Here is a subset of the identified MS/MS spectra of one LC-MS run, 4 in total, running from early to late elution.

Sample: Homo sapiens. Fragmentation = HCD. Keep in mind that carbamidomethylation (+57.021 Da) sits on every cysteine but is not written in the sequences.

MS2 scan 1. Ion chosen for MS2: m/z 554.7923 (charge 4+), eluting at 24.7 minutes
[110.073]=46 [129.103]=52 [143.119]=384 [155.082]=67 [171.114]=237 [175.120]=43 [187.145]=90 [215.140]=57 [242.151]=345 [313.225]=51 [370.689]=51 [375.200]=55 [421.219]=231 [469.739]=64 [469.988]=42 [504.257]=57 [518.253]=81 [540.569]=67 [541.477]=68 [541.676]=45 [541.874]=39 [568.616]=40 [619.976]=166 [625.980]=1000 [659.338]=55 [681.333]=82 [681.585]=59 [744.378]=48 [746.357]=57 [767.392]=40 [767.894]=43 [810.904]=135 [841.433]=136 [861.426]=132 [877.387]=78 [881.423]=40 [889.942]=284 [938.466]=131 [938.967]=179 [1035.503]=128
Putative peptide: GIAVPGTSSSRPQHPGQQQQR
Confidence: 0.90
Modifications: none; Theoretical neutral mass: 2215.1206 Da; Source protein: Protein DDI1 homolog 1 (DDI1, Q8WTU0)
Assignments:
[110.073]=46(immonium H) [129.103]=52(?) [143.119]=384(a2) [155.082]=67(internal PG) [171.114]=237(b2) [175.120]=43(y1) [187.145]=90(?) [215.140]=57(?) [242.151]=345(b3) [313.225]=51(?) [370.689]=51(?) [375.200]=55(?) [421.219]=231(y7²⁺) [469.739]=64(?) [469.988]=42(?) [504.257]=57(?) [518.253]=81(?) [540.569]=67(?) [541.477]=68(?) [541.676]=45(?) [541.874]=39(?) [568.616]=40(?) [619.976]=166(?) [625.980]=1000(y17³⁺) [659.338]=55(?) [681.333]=82(?) [681.585]=59(?) [744.378]=48(y6) [746.357]=57(?) [767.392]=40(y13²⁺) [767.894]=43(y13²⁺ iso1) [810.904]=135(y14²⁺) [841.433]=136(y7) [861.426]=132(y15²⁺) [877.387]=78(?) [881.423]=40(y16-NH3²⁺) [889.942]=284(y16²⁺) [938.466]=131(y17²⁺) [938.967]=179(y17²⁺ iso1) [1035.503]=128(?)

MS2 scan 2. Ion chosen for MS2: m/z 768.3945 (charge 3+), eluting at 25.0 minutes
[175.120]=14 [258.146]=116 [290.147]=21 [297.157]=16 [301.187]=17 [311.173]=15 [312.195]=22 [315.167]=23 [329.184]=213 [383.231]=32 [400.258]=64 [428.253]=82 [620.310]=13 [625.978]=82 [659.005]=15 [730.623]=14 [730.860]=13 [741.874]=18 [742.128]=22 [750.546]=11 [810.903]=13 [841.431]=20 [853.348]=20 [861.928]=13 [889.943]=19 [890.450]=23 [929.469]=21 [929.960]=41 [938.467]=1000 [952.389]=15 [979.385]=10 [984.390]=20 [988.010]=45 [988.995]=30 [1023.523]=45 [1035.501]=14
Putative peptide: SGIAVPGTSSSRPQHPGQQQQR
Confidence: 0.90
Modifications: none; Theoretical neutral mass: 2302.1527 Da; Source protein: Protein DDI1 homolog 1 (DDI1, Q8WTU0)
Assignments:
[175.120]=14(y1) [258.146]=116(b3) [290.147]=21(?) [297.157]=16(?) [301.187]=17(a4) [311.173]=15(b4-H2O) [312.195]=22(?) [315.167]=23(?) [329.184]=213(b4) [383.231]=32(?) [400.258]=64(a5) [428.253]=82(b5) [620.310]=13(?) [625.978]=82(?) [659.005]=15(?) [730.623]=14(?) [730.860]=13(?) [741.874]=18(?) [742.128]=22(?) [750.546]=11(?) [810.903]=13(y14²⁺) [841.431]=20(y7) [853.348]=20(?) [861.928]=13(?) [889.943]=19(y16²⁺) [890.450]=23(y16²⁺ iso1) [929.469]=21(y17-H2O²⁺) [929.960]=41(y17-NH3²⁺) [938.467]=1000(y17²⁺) [952.389]=15(?) [979.385]=10(?) [984.390]=20(?) [988.010]=45(y18²⁺) [988.995]=30(?) [1023.523]=45(y19²⁺) [1035.501]=14(?)

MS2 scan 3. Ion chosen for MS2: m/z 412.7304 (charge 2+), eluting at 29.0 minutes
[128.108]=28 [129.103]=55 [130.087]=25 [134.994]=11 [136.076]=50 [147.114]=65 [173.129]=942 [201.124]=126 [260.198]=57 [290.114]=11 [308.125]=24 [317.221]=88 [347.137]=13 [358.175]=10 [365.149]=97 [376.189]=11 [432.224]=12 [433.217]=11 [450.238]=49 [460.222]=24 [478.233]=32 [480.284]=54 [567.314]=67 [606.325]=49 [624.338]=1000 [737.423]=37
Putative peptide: SLGSYGLK
Confidence: 0.99
Modifications: none; Theoretical neutral mass: 823.4440 Da; Source protein: Protein DDI1 homolog 1 (DDI1, Q8WTU0)
Assignments:
[128.108]=28(?) [129.103]=55(y1-H2O) [130.087]=25(y1-NH3) [134.994]=11(?) [136.076]=50(immonium Y) [147.114]=65(y1) [173.129]=942(a2) [201.124]=126(b2) [260.198]=57(y2) [290.114]=11(internal GSY-H2O) [308.125]=24(internal GSY) [317.221]=88(y3) [347.137]=13(?) [358.175]=10(?) [365.149]=97(internal GSYG) [376.189]=11(?) [432.224]=12(?) [433.217]=11(?) [450.238]=49(?) [460.222]=24(?) [478.233]=32(?) [480.284]=54(y4) [567.314]=67(y5) [606.325]=49(y6-H2O) [624.338]=1000(y6) [737.423]=37(y7)

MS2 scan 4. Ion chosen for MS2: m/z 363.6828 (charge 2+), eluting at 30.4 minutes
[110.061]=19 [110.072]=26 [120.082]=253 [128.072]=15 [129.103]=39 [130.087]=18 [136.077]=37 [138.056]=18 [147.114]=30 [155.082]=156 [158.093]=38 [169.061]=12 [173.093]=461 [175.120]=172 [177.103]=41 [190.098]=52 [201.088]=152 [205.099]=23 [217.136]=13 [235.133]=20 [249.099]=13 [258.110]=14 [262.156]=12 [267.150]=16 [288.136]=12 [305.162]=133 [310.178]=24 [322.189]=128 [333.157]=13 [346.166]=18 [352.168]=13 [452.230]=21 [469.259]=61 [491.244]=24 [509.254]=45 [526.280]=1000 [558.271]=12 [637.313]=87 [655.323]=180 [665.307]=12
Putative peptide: AEGFFR
Confidence: 0.99
Modifications: none; Theoretical neutral mass: 725.3497 Da
Assignments:
[110.061]=19(?) [110.072]=26(?) [120.082]=253(immonium F) [128.072]=15(?) [129.103]=39(?) [130.087]=18(?) [136.077]=37(?) [138.056]=18(?) [147.114]=30(?) [155.082]=156(?) [158.093]=38(y1-NH3) [169.061]=12(?) [173.093]=461(a2) [175.120]=172(y1) [177.103]=41(internal GF-CO) [190.098]=52(?) [201.088]=152(b2) [205.099]=23(internal GF) [217.136]=13(?) [235.133]=20(?) [249.099]=13(?) [258.110]=14(b3) [262.156]=12(?) [267.150]=16(?) [288.136]=12(?) [305.162]=133(y2-NH3) [310.178]=24(?) [322.189]=128(y2) [333.157]=13(?) [346.166]=18(?) [352.168]=13(internal GFF) [452.230]=21(y3-NH3) [469.259]=61(y3) [491.244]=24(?) [509.254]=45(y4-NH3) [526.280]=1000(y4) [558.271]=12(?) [637.313]=87(y5-H2O) [655.323]=180(y5) [665.307]=12(?)